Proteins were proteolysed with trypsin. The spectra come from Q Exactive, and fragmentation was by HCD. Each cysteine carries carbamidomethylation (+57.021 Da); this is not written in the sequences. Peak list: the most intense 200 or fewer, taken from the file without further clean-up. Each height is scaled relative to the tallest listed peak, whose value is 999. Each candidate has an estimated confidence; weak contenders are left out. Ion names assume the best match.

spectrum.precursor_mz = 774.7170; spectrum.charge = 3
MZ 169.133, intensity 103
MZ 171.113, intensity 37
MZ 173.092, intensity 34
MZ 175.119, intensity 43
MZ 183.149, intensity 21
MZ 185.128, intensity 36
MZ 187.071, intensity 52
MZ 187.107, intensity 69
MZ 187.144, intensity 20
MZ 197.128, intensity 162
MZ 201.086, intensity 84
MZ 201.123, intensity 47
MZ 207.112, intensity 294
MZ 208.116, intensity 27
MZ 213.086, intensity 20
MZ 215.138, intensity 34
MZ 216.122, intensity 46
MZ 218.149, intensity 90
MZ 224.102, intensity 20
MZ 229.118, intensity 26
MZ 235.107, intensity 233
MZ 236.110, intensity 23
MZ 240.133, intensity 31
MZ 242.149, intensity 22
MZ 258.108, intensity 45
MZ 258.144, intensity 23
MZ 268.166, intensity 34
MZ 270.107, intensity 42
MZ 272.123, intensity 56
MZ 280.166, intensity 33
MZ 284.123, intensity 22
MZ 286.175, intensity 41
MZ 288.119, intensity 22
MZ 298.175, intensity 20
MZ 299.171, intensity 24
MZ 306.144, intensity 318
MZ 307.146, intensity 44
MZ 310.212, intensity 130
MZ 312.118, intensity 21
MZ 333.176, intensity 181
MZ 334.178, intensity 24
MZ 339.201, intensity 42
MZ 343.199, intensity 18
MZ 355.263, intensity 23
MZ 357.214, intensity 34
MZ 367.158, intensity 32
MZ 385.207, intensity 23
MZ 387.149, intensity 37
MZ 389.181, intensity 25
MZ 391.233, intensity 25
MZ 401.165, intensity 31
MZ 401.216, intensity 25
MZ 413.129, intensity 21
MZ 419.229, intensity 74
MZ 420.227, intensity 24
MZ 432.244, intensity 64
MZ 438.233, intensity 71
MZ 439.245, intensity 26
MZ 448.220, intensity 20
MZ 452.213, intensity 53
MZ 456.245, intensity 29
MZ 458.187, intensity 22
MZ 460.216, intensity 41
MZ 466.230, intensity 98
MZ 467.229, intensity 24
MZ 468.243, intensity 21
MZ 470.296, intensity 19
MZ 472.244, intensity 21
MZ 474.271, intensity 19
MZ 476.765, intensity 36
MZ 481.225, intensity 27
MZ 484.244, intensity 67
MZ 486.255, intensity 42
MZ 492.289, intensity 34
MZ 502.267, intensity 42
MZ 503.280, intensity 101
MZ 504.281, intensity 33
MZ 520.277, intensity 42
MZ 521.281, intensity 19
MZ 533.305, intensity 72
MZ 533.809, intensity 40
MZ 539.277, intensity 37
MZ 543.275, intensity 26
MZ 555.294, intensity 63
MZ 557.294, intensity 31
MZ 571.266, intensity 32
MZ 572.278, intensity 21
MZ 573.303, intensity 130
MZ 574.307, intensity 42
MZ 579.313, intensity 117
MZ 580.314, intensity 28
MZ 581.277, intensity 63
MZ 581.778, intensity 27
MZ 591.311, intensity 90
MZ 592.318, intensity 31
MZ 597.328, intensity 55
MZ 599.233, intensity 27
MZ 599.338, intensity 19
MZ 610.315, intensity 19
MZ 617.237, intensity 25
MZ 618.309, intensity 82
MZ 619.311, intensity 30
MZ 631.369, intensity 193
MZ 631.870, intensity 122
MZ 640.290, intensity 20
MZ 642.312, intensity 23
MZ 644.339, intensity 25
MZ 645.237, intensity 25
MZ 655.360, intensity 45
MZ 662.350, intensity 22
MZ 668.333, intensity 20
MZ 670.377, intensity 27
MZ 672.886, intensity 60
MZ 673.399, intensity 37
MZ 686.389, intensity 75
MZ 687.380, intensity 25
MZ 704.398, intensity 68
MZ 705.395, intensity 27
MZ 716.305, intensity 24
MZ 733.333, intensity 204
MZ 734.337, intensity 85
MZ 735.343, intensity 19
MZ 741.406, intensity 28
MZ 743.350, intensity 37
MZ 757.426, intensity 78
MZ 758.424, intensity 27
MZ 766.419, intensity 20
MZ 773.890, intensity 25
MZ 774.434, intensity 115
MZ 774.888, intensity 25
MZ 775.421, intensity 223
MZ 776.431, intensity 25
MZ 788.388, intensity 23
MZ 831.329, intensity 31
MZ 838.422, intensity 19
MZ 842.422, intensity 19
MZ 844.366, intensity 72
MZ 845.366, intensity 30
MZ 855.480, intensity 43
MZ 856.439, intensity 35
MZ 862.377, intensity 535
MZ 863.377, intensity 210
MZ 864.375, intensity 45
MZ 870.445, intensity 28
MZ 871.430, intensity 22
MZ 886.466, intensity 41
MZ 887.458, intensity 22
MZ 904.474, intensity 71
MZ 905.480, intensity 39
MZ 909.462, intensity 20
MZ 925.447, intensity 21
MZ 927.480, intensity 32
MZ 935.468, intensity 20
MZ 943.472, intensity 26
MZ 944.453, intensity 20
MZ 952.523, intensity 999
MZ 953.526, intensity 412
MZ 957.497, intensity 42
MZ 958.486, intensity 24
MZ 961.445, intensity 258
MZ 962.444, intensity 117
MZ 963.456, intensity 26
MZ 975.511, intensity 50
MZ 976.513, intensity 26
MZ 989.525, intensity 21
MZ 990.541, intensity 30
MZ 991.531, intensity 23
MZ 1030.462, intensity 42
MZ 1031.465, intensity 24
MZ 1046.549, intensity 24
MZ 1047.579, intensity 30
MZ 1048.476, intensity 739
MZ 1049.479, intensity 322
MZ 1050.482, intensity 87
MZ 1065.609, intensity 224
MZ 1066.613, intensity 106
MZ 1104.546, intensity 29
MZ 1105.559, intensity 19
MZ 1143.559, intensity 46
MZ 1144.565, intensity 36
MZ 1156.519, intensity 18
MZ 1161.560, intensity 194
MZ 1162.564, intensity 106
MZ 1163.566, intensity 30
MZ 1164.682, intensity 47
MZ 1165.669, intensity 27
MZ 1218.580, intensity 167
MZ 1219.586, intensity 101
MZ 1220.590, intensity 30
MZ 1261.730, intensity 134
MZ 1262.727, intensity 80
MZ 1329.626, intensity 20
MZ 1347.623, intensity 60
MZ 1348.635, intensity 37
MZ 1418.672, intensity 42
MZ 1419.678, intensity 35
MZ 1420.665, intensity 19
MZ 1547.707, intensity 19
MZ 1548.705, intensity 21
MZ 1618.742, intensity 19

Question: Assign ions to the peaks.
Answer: 171.11 internal GI, 173.09 internal TA, 185.13 internal AL, 187.11 internal SV, 187.14 internal LT-CO, 197.13 internal LT-H2O, 201.09 internal AE, 201.12 y2-NH3, 207.11 a2, 208.12 a2 iso1, 215.14 internal LT, 218.15 y2, 229.12 internal VE, 235.11 b2, 236.11 b2 iso1, 240.13 internal GIS-H2O, 258.11 internal AEG, 258.14 internal GIS, 268.17 internal ALT-H2O, 272.12 internal AEA, 286.18 internal ALT, 306.14 b3, 307.15 b3 iso1, 333.18 y3, 334.18 y3 iso1, 357.21 internal ALTA, 385.21 internal ALAE, 387.15 internal EAEG, 391.23 a4, 401.17 internal AEAE, 401.22 b4-H2O, 419.23 b4, 432.24 y4, 481.23 y9++, 486.26 y5-NH3, 502.27 b5-H2O, 503.28 y5, 504.28 y5 iso1, 520.28 b5, 521.28 b5 iso1, 572.28 y11-H2O++, 573.30 b6-H2O, 574.31 b6-H2O iso1, 591.31 b6, 592.32 b6 iso1, 618.31 y6, 619.31 y6 iso1, 686.39 b7-H2O, 704.40 b7, 705.40 b7 iso1, 716.31 y7-NH3, 733.33 y7, 734.34 y7 iso1, 735.34 y7 iso2, 757.43 b8-H2O, 758.42 b8-H2O iso1, 844.37 y8-H2O, 845.37 y8-H2O iso1, 862.38 y8, 863.38 y8 iso1, 864.38 y8 iso2, 886.47 b9-H2O, 904.47 b9, 905.48 b9 iso1, 957.50 b10-H2O, 961.45 y9, 962.44 y9 iso1, 963.46 y9 iso2, 975.51 b10, 976.51 b10 iso1, 1030.46 y10-H2O, 1031.47 y10-H2O iso1, 1048.48 y10, 1049.48 y10 iso1, 1050.48 y10 iso2, 1104.55 b11, 1143.56 b12-H2O, 1144.57 b12-H2O iso1, 1161.56 p++, 1218.58 y12, 1219.59 y12 iso1, 1220.59 y12 iso2, 1347.62 y13, 1348.64 y13 iso1, 1418.67 y14, 1419.68 y14 iso1, 1547.71 y15, 1548.71 y15 iso1, 1618.74 y16

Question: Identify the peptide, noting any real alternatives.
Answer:
1. SFALTALAEAEGISVEDDAVDAK - very strong
Probably mixed in: EGTPVLPSIYGLFR [z=2] - 175.12 y1, 187.07 b2, 288.12 b3, 492.29 y4, 952.52 y8, 1065.61 y9, 1261.73 y11